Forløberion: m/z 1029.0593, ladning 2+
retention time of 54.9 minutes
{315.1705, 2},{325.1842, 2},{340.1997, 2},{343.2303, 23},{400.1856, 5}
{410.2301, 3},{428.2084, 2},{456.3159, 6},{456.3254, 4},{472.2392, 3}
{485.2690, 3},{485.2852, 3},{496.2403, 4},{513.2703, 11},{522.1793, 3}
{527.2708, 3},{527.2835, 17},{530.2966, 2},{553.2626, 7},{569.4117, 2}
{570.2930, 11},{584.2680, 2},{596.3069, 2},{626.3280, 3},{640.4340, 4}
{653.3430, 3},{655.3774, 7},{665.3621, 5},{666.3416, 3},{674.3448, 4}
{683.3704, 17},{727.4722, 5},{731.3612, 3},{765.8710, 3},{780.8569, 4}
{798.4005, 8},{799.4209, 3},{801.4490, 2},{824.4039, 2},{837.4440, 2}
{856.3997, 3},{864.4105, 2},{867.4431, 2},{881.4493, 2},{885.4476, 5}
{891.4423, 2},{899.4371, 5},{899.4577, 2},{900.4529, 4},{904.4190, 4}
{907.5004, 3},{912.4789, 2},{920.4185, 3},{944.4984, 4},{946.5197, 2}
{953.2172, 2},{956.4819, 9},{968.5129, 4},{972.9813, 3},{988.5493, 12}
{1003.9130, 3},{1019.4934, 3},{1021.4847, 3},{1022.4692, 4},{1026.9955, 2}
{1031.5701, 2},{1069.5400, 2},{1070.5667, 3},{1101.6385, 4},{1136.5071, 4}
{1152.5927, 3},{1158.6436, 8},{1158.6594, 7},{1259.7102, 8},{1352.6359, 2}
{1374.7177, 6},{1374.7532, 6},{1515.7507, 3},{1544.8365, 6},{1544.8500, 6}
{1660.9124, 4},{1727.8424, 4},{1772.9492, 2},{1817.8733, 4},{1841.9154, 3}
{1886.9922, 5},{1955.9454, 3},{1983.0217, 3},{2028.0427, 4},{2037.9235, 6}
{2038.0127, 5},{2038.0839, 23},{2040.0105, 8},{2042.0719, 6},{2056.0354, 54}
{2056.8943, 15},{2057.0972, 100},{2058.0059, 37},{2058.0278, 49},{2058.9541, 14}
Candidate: GLNDLGLDTGITC[Carbamidomethyl]SAIIPVK
Estimated probability: 99%
Calculated monoisotopic mass: 2056.0874 Da; Explained intensity: 42%; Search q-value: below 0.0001
Fragment ions: y3 343.2303; b4 400.1856; y4 456.3159; a5 485.2690; b5-NH3 496.2403; b5 513.2703; b6-NH3 553.2626; y5 569.4117; b6 570.2930; y6 640.4340; a7 655.3774; b7-H2O 665.3621; b7-NH3 666.3416; b7 683.3704; y7 727.4722; b8 798.4005; b9-H2O 881.4493; b9 899.4371; b10 956.4819; y9 988.5493; b11 1069.5400; y10 1101.6385; b12-H2O 1152.5927; y11 1158.6594; y12 1259.7102; y13 1374.7177; y15 1544.8365; y17 1772.9492; y18 1886.9922; y19-NH3 1983.0217; precursor 2057.0972

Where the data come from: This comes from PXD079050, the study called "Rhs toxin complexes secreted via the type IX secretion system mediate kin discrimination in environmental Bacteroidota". Organism: Chryseobacterium nematophagum. Sample conditions: material: culture supernatant (secreted proteins); time: overnight culture; extract: TCA precipitation. Proteolytic enzyme: trypsin. Measurements were performed with timsTOF HT as the instrument.